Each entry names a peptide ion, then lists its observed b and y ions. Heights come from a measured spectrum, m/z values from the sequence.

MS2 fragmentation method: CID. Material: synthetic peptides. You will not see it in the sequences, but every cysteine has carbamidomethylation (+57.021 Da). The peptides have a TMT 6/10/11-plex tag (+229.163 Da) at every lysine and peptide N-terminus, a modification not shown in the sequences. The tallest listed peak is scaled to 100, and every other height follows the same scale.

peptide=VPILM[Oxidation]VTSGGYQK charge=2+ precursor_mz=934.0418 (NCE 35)
[329.239, 53] (b1)
[376.276, 19] (y1)
[426.291, 2] (b2)
[504.334, 11] (y2)
[534.798, 3] (y8^2)
[539.375, 14] (b3)
[608.316, 2] (y9^2)
[652.460, 17] (b4)
[664.858, 2] (y10^2)
[667.398, 8] (y3)
[724.419, 13] (y4)
[769.926, 83] (y12^2)
[781.441, 26] (y5)
[799.495, 11] (b5)
[868.473, 28] (y6)
[898.563, 13] (b6)
[969.520, 45] (y7)
[999.611, 5] (b7)
[1068.589, 25] (y8)
[1086.643, 5] (b8)
[1143.665, 3] (b9)
[1200.686, 3] (b10)
[1215.624, 16] (y9)
[1328.708, 11] (y10)
[1363.749, 5] (b11)
[1441.792, 1] (y11)
[1491.808, 9] (b12)
[1538.845, 100] (y12)

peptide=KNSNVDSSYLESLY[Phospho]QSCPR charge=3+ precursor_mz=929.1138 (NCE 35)
[272.172, 2] (y2)
[351.239, 2] (b2^2)
[394.755, 1] (b3^2)
[432.202, 8] (y3)
[445.665, 1] (y6^2)
[451.777, 11] (b4^2)
[501.311, 11] (b5^2)
[502.207, 4] (y7^2)
[519.234, 10] (y4)
[545.723, 4] (y8^2)
[558.824, 90] (b6^2)
[587.428, 7] (b1)
[602.340, 14] (b7^2)
[610.244, 2] (y9^2)
[645.856, 24] (b8^2)
[647.293, 15] (y5)
[666.786, 2] (y10^2)
[701.471, 5] (b2)
[727.388, 58] (b9^2)
[748.318, 5] (y11^2)
[783.930, 61] (b10^2)
[788.503, 4] (b3)
[835.350, 4] (y13^2)
[848.451, 100] (b11^2)
[890.323, 68] (y6)
[891.967, 45] (b12^2)
[892.863, 23] (y14^2)
[902.546, 38] (b4)
[942.398, 2] (y15^2)
[948.509, 13] (b13^2)
[999.419, 2] (y16^2)
[1001.614, 6] (b5)
[1003.407, 17] (y7)
[1042.935, 2] (y17^2)
[1070.024, 11] (b14^2)
[1090.439, 57] (y8)
[1099.957, 3] (y18^2)
[1116.641, 14] (b6)
[1134.053, 6] (b15^2)
[1177.569, 7] (b16^2)
[1203.673, 14] (b7)
[1219.481, 16] (y9)
[1257.585, 10] (b17^2)
[1290.705, 6] (b8)
[1306.111, 7] (b18^2)
[1332.565, 15] (y10)
[1453.769, 4] (b9)
[1495.629, 6] (y11)
[1566.853, 4] (b10)
[1582.661, 3] (y12)
[1669.693, 14] (y13)
[1695.895, 2] (b11)
[1784.720, 2] (y14)

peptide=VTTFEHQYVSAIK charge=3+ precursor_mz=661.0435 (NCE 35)
[329.239, 1] (b1)
[376.276, 22] (y1)
[472.756, 16] (b6^2)
[489.360, 26] (y2)
[519.313, 1] (y7^2)
[531.334, 2] (b3)
[536.785, 100] (b7^2)
[560.397, 19] (y3)
[587.843, 5] (y8^2)
[618.317, 82] (b8^2)
[647.429, 54] (y4)
[652.364, 1] (y9^2)
[667.851, 18] (b9^2)
[678.402, 3] (b4)
[711.367, 13] (b10^2)
[725.898, 2] (y10^2)
[746.497, 36] (y5)
[776.422, 1] (y11^2)
[803.427, 9] (b12^2)
[807.445, 16] (b5)
[826.946, 1] (y12^2)
[909.561, 24] (y6)
[944.504, 13] (b6)
[1037.619, 4] (y7)

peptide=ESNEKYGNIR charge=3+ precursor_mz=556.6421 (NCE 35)
[175.119, 7] (y1)
[230.137, 21] (y4^2)
[288.203, 2] (y2)
[359.213, 8] (b1)
[402.246, 2] (y3)
[446.245, 3] (b2)
[459.267, 5] (y4)
[490.298, 20] (y6^2)
[523.798, 25] (b5^2)
[560.288, 3] (b3)
[605.329, 20] (b6^2)
[611.841, 6] (y8^2)
[622.331, 6] (y5)
[633.840, 13] (b7^2)
[655.357, 29] (y9^2)
[689.330, 13] (b4)
[690.862, 100] (b8^2)
[747.404, 43] (b9^2)

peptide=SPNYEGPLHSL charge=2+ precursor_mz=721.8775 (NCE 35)
[317.202, 5] (b1)
[356.193, 12] (y3)
[528.298, 4] (b3)
[563.780, 1] (y10^2)
[566.330, 5] (y5)
[612.814, 100] (b9^2)
[623.351, 21] (y6)
[656.330, 77] (b10^2)
[691.361, 10] (b4)
[752.394, 2] (y7)
[820.404, 43] (b5)
[877.425, 22] (b6)
[915.457, 2] (y8)
[974.478, 2] (b7)
[1029.500, 1] (y9)
[1087.562, 70] (b8)
[1126.553, 6] (y10)

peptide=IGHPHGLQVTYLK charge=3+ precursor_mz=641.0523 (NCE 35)
[343.254, 4] (b1)
[376.276, 26] (y1)
[377.239, 9] (y4^2)
[386.227, 11] (b5^2)
[400.276, 5] (b2)
[414.738, 24] (b6^2)
[426.773, 2] (y5^2)
[471.280, 17] (b7^2)
[489.360, 30] (y2)
[490.803, 12] (y6^2)
[535.309, 100] (b8^2)
[537.335, 54] (b3)
[575.855, 3] (y8^2)
[584.843, 66] (b9^2)
[634.387, 2] (b4)
[644.385, 1] (y9^2)
[652.423, 27] (y3)
[692.911, 29] (y10^2)
[716.899, 8] (b11^2)
[753.471, 54] (y4)
[761.441, 1] (y11^2)
[771.446, 11] (b5)
[773.441, 19] (b12^2)
[789.951, 2] (y12^2)
[828.468, 2] (b6)
[852.539, 23] (y5)
[941.552, 2] (b7)
[980.598, 10] (y6)
[1093.682, 3] (y7)
[1150.703, 9] (y8)

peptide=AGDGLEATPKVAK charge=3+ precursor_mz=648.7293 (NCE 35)
[273.694, 1] (y3^2)
[301.207, 3] (b1)
[376.276, 11] (y1)
[447.313, 6] (y2)
[452.323, 2] (y4^2)
[473.256, 68] (b3)
[500.850, 74] (y5^2)
[530.277, 4] (b4)
[546.381, 5] (y3)
[551.373, 15] (y6^2)
[586.892, 23] (y7^2)
[699.903, 11] (b10^2)
[736.466, 100] (y10^2)
[749.438, 12] (b11^2)
[772.404, 13] (b6)
[784.956, 11] (b12^2)
[793.980, 4] (y11^2)
[822.490, 12] (y12^2)
[843.441, 15] (b7)
[944.489, 18] (b8)
[1000.692, 12] (y5)
[1172.777, 2] (y7)

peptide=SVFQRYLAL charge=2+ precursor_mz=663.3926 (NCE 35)
[203.139, 2] (y2)
[316.223, 1] (y3)
[317.202, 11] (b1)
[416.271, 18] (b2)
[424.253, 31] (b5^2)
[479.286, 1] (y4)
[505.785, 18] (b6^2)
[562.327, 64] (b7^2)
[563.339, 21] (b3)
[597.845, 100] (b8^2)
[635.388, 10] (y5)
[691.398, 10] (b4)
[763.446, 6] (y6)
[847.499, 4] (b5)
[910.515, 23] (y7)
[1009.583, 14] (y8)
[1010.562, 8] (b6)
[1123.646, 3] (b7)
[1194.683, 1] (b8)

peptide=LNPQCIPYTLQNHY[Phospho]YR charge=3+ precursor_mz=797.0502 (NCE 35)
[338.182, 3] (y2)
[343.254, 6] (b1)
[359.639, 4] (y4^2)
[416.661, 3] (y5^2)
[457.297, 31] (b2)
[480.690, 1] (y6^2)
[537.232, 6] (y7^2)
[554.350, 2] (b3)
[581.212, 13] (y3)
[587.756, 22] (y8^2)
[669.287, 8] (y9^2)
[682.409, 17] (b4)
[718.271, 100] (y4)
[774.356, 12] (y11^2)
[832.314, 16] (y5)
[842.439, 31] (b5)
[854.371, 4] (y12^2)
[904.969, 7] (b13^2)
[955.523, 77] (b6)
[960.372, 1] (y6)
[966.927, 10] (y14^2)
[1023.948, 5] (y15^2)
[1026.484, 3] (b14^2)
[1052.576, 2] (b7)
[1073.456, 11] (y7)
[1108.016, 8] (b15^2)
[1174.504, 10] (y8)
[1215.639, 7] (b8)
[1316.687, 2] (b9)
[1337.567, 6] (y9)
[1429.771, 3] (b10)
[1434.620, 33] (y10)
[1557.830, 1] (b11)

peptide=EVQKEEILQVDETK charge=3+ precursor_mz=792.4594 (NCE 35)
[359.213, 6] (b1)
[376.276, 9] (y1)
[458.281, 5] (b2)
[472.302, 6] (b4^2)
[477.323, 18] (y2)
[531.306, 1] (y7^2)
[536.824, 14] (b5^2)
[586.340, 4] (b3)
[587.848, 9] (y8^2)
[601.345, 60] (b6^2)
[606.366, 30] (y3)
[657.887, 58] (b7^2)
[714.429, 76] (b8^2)
[716.890, 3] (y10^2)
[721.393, 44] (y4)
[778.458, 100] (b9^2)
[820.461, 35] (y5)
[827.993, 37] (b10^2)
[885.506, 63] (b11^2)
[895.519, 6] (y11^2)
[943.598, 1] (b4)
[948.520, 20] (y6)
[950.027, 25] (b12^2)
[959.549, 10] (y12^2)
[1000.551, 8] (b13^2)
[1009.083, 14] (y13^2)
[1061.604, 20] (y7)
[1072.640, 3] (b5)
[1174.688, 8] (y8)
[1201.683, 1] (b6)
[1303.731, 2] (y9)
[1314.767, 2] (b7)
[1427.851, 7] (b8)

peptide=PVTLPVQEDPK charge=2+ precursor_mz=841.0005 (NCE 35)
[376.276, 7] (y1)
[426.291, 5] (b2)
[472.766, 5] (y6^2)
[473.328, 100] (y2)
[527.339, 12] (b3)
[588.355, 2] (y3)
[640.423, 23] (b4)
[717.398, 1] (y4)
[737.476, 2] (b5)
[964.603, 3] (b7)
[1041.578, 25] (y7)
[1093.646, 5] (b8)
[1154.662, 3] (y8)
[1208.672, 95] (b9)
[1255.710, 4] (y9)

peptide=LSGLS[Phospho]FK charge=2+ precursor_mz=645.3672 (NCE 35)
[343.254, 31] (b1)
[376.276, 41] (y1)
[402.217, 4] (y4^2)
[430.286, 15] (b2)
[474.244, 4] (y6^2)
[487.308, 10] (b3)
[523.344, 100] (y2)
[600.392, 20] (b4)
[690.343, 11] (y3)
[767.390, 5] (b5)
[803.427, 2] (y4)
[860.448, 9] (y5)
[914.459, 7] (b6)
[947.480, 18] (y6)